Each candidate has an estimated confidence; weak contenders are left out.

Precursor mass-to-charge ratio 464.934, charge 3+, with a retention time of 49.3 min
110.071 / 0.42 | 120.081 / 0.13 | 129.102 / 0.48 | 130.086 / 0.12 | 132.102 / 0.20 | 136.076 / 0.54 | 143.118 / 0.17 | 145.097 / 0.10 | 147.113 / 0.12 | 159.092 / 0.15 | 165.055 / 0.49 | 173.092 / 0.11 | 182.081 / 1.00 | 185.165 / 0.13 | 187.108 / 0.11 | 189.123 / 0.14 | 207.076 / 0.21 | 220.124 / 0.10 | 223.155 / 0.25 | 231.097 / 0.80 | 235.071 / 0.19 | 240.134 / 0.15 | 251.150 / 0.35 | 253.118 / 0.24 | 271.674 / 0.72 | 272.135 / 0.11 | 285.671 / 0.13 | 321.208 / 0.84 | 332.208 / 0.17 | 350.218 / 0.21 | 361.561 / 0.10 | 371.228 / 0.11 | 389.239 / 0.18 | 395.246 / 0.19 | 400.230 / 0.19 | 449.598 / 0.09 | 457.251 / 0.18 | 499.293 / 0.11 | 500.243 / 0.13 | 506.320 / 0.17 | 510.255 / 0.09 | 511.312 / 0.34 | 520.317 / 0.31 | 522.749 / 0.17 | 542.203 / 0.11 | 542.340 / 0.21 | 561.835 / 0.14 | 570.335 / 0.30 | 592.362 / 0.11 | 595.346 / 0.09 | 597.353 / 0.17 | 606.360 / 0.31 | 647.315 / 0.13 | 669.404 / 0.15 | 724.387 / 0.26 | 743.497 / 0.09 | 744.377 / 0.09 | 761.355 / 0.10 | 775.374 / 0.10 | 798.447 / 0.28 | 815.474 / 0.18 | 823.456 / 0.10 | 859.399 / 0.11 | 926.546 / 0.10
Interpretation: RDKGLVEKLTAY
Probability: 0.99
Elemental formula: C62H105N17O19
Calculated monoisotopic mass: 1391.7773 Da
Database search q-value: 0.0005
Source protein: Trifunctional enzyme subunit alpha, mitochondrial (HADHA, P40939)
Protein's organism: Homo sapiens
Residues the ladder does not order: R1-D2
Assignments: {"136.076": "immonium Y", "182.081": "y_1", "220.124": "b_4-H2O++", "253.118": "y_2", "272.135": "b_2", "285.671": "b_5++", "371.228": "internal EKL", "400.230": "b_3", "457.251": "b_4", "511.312": "b_9-H2O++", "520.317": "b_9++", "542.340": "a_5", "561.835": "b_10-H2O++", "570.335": "b_5", "595.346": "y_5", "597.353": "b_11-H2O++", "606.360": "b_11++", "669.404": "b_6", "724.387": "y_6", "798.447": "b_7", "823.456": "y_7", "926.546": "b_8"}

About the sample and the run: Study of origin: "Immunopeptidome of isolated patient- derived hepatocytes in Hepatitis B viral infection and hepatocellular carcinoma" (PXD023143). The specimen is from Homo sapiens. Sample details: extract: HLA-I bound peptides (immunoprecipitation). A protease was not used on the sample before the peptides were measured. The spectra come from Orbitrap Fusion Lumos, and fragmentation was by HCD.